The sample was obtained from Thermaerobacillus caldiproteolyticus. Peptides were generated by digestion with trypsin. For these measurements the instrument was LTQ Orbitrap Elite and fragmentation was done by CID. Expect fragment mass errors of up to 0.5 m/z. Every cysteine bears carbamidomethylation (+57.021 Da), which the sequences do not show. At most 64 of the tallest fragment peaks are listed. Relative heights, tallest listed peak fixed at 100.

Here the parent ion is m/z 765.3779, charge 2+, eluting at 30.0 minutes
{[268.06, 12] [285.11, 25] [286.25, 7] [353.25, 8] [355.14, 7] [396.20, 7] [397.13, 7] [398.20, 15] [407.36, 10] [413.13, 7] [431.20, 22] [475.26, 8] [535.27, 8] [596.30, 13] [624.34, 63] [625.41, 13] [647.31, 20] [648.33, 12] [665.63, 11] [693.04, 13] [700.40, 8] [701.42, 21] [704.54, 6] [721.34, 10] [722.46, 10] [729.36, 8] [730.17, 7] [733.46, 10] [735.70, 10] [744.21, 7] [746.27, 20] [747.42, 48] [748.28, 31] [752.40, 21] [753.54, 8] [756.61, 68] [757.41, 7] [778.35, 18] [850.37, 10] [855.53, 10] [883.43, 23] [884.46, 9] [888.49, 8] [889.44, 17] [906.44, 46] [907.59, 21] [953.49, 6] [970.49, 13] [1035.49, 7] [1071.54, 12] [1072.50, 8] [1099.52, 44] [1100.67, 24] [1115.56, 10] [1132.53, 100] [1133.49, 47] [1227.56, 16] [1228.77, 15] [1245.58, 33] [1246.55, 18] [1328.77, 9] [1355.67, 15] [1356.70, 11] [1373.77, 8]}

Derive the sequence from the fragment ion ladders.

With a charge of 2+, the precursor at m/z 765.3779 amounts to 1528.741 Da as a neutral molecule.

The y-ion series, read from the C-terminus, with a start of 19.018 (water plus a proton):
y ion 431.20: +412.18 = unidentified residues
y ion 647.31: +216.11 = perhaps D + T, or E + S (order unknown)
y ion 778.35: +131.04 = M
y ion 906.44: +128.09 = K/Q
y ion 1035.49: +129.05 = E
y ion 1132.53: +97.04 = P
y ion 1245.58: +113.05 = L/I
Mass difference, last y ion to MH+: 284.17 = perhaps F + H, or H + M(+15.99), or K/Q + R (order unknown)

b series (read from the N-terminus; start 1.007, a proton):
b ion 285.11: +284.10 = perhaps F + H, or H + M(+15.99), or K/Q + R (order unknown)
b ion 398.20: +113.09 = L/I
b ion 624.34: +226.14 = perhaps E + P, or L/I + L/I (order unknown)
b ion 752.40: +128.06 = K/Q
b ion 883.43: +131.03 = M
b ion 970.49: +87.06 = S
b ion 1099.52: +129.03 = E
b ion 1227.56: +128.04 = K/Q
b ion 1355.67: +128.11 = K/Q
Last b ion to MH+ minus water: 156.07 = R

Result: (284.10 Da)LPE(K/Q)MSE(K/Q)(K/Q)R, incomplete where a mass is shown. L = Leu or Ile.

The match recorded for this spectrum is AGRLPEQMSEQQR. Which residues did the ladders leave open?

284.10 Da is AGR, whose residues add up to 284.160.
Peptide mass: 1528.742 Da (calculated).

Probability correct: 99%
Ion assignments: 1132.53 y9, 756.61 prec-H2O++, 624.34 b6, 1133.49 y9 isotope, 906.44 y7, 1099.52 b10, 1245.58 y10, 285.11 b3, 1100.67 b10 isotope, 883.43 b8, 431.20 y3, 907.59 y7 isotope, 701.42 y11++, 752.40 b7, 647.31 y5, 1246.55 y10 isotope, 778.35 y6, 1227.56 b11, 1355.67 b12, 398.20 b4, 596.30 a6, 625.41 b6 isotope, 970.49 b9, 268.06 b3-NH3, 1071.54 a10, 1356.70 b12 isotope, 884.46 b8 isotope, 753.54 b7 isotope, 1035.49 y8, 413.13 y3-H2O, 953.49 b9-NH3